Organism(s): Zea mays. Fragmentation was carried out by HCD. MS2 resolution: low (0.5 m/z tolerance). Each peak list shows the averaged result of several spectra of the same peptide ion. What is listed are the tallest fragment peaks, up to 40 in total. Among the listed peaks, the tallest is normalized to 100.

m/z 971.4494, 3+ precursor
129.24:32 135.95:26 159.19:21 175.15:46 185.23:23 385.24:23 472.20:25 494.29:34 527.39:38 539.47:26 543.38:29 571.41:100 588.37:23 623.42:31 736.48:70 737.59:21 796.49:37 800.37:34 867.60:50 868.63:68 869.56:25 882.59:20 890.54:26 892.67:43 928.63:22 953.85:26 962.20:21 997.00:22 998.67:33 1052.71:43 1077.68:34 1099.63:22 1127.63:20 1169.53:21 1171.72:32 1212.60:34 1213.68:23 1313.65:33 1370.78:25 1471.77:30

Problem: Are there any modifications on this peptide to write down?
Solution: Yes. Modification entry: carbamidomethylation on C18 and carbamidomethylation on C19.

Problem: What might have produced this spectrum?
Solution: {"VRDTVPGAAMEQDAGTTC[+57.0215]C[+57.0215]GVLEFTAR": 0.99}

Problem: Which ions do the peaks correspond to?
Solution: {"175.15": "y1", "472.20": "b4", "494.29": "y4", "543.38": "a5", "571.41": "b5", "623.42": "y5", "736.48": "y6", "737.59": "y6 isotope", "796.49": "b8", "800.37": "b16++", "867.60": "b9", "892.67": "y8", "998.67": "b10", "1052.71": "y9", "1099.63": "a11", "1127.63": "b11", "1171.72": "y22++", "1212.60": "y10", "1213.68": "y10 isotope", "1313.65": "y11", "1370.78": "b13", "1471.77": "y13"}

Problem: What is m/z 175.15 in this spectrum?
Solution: m/z 175.15 is due to y1, that is, the last residue (R), charge 1+.

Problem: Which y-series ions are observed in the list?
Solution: y1, y4, y5, y6, y8, y9, y10, y11, y13 and y22.

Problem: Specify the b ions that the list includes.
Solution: b4, b5, b8, b9, b10, b11, b13 and b16.